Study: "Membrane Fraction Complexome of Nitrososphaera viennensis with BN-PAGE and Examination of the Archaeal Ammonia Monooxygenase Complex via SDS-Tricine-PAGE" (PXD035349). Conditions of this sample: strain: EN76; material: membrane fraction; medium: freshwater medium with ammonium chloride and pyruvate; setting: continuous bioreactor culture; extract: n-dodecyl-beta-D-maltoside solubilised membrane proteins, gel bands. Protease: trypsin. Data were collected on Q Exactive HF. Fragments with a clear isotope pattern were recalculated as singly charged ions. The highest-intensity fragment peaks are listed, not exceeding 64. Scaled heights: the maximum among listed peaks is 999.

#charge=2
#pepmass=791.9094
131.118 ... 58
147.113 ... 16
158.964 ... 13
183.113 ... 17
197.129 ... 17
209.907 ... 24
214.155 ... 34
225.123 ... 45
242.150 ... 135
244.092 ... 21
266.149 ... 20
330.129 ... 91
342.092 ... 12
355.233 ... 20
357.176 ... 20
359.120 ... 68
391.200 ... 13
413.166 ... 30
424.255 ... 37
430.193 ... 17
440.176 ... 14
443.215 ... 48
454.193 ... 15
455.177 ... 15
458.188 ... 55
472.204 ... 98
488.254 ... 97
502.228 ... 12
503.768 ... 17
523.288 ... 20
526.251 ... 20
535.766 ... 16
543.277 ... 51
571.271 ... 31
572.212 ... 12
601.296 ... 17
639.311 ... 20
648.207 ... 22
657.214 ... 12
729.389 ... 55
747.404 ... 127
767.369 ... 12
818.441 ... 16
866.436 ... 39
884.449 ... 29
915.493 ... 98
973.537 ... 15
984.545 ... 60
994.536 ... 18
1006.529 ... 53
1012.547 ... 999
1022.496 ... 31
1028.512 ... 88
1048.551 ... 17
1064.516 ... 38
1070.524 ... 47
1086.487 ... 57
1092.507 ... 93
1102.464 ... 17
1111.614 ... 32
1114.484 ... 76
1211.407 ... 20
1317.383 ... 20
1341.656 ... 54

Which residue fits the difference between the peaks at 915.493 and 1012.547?
Delta = 97.054; match: proline (P) (residue mass 97.053).

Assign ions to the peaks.
147.113: y1+
747.404: y6+
818.441: y7+
915.493: y8+
1012.547: y9+
1111.614: y10+
242.150: b2+
357.176: b3+
472.204: b4+
571.271: b5+
729.389: y6-H2O+
994.536: y9-H2O+
225.123: b2-NH3+
454.193: b4-H2O+
455.177: b4-NH3+
214.155: a2+
543.277: a5+
197.129: int(VP)
244.092: int(QD)
266.149: int(PPA)
330.129: int(DDV)
359.120: int(QDD)
458.188: int(QDDV)
502.228: int(PFEQ)
601.296: int(PFEQV)
639.311: int(PPAPFE)

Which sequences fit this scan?
LQDDVPPAPFEQVK
Confidence in the match: secure, 99%
Other candidates: none close